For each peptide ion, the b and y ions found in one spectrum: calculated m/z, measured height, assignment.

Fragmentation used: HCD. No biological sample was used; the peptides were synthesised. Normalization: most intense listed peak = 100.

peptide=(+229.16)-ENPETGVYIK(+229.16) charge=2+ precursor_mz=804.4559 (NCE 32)
359.213   69 b1
376.276   82 y1
473.256   100 b2
489.360   33 y2
568.332   3 y8 2+
570.308   9 b3
625.353   2 y9 2+
652.423   54 y3
699.351   33 b4
751.492   10 y4
800.399   23 b5
808.513   37 y5
857.420   26 b6
909.561   40 y6
956.489   45 b7
1038.603   9 y7
1119.552   42 b8
1135.656   90 y8
1232.636   31 b9
1249.699   31 y9

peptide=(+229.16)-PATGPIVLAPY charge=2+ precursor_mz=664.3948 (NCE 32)
182.081   1 y1
279.134   100 y2
350.171   6 y3
398.260   3 b2
499.308   4 b3
556.329   6 b4
766.466   22 b6
865.534   27 b7
978.619   17 b8
1049.656   29 b9

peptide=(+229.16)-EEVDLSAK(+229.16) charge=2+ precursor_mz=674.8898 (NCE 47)
359.213   79 b1
376.276   40 y1
447.313   23 y2
488.255   81 b2
534.345   24 y3
587.324   16 b3
647.429   19 y4
702.351   100 b4
762.456   7 y5
815.435   12 b5
861.524   3 y6
902.467   7 b6
973.504   1 b7
990.567   2 y7

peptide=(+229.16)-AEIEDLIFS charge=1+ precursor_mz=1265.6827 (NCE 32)
301.207   5 b1
430.250   20 b2
543.334   12 b3
672.377   15 b4
787.404   100 b5
900.488   69 b6
1013.572   44 b7
1160.640   12 b8

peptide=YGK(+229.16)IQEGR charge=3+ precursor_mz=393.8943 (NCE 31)
175.119   51 y1
221.092   25 b2
232.140   38 y2
245.124   6 y4 2+
289.679   18 b3 2+
301.666   3 y5 2+
361.183   46 y3
480.295   32 y6 2+
489.242   64 y4
508.806   100 y7 2+
578.350   69 b3
602.326   21 y5
691.434   7 b4